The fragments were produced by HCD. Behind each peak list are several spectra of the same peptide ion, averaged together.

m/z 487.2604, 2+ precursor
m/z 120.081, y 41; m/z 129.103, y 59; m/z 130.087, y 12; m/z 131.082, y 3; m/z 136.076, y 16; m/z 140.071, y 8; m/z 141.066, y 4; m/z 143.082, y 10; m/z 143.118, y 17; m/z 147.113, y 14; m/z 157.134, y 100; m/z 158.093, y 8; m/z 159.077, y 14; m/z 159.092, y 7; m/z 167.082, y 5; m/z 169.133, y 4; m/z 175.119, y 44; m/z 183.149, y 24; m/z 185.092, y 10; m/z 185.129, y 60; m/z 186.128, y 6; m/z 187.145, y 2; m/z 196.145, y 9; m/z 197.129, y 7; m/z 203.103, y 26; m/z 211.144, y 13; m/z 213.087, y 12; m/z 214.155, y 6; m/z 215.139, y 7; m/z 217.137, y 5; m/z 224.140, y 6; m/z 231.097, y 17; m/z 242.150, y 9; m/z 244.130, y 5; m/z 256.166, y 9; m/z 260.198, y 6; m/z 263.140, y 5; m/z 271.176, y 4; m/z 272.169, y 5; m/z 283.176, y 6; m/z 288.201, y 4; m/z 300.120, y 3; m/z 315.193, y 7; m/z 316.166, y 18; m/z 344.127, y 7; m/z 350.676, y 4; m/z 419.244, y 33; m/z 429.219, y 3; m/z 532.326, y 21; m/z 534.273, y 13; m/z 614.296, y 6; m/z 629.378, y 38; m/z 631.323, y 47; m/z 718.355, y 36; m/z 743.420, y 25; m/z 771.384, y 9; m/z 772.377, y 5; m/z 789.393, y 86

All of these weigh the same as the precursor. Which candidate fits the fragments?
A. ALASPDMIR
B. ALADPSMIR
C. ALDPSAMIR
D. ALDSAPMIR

Answer: A

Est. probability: 99%
Peak annotations: y(1) 175.119; y(2) 288.201; y(3) 419.244; y(4) 534.273; y(5) 631.323; y(5)++ 316.166; y(6) 718.355; y(7) 789.393; b(2) 185.129; b(3) 256.166; y(1)-NH3 158.093; y(2)-NH3 271.176; y(5)-NH3 614.296; y(6)-H2O++ 350.676; y(7)-H2O 771.384; a(2) 157.134; internal-AS-CO 131.082; internal-AS-H2O 141.066; internal-AS 159.077; internal-SP-H2O 167.082; internal-SP 185.092; internal-PD 213.087; internal-SPD 300.120; internal-PDM 344.127; y(7)-H2O M+1 772.377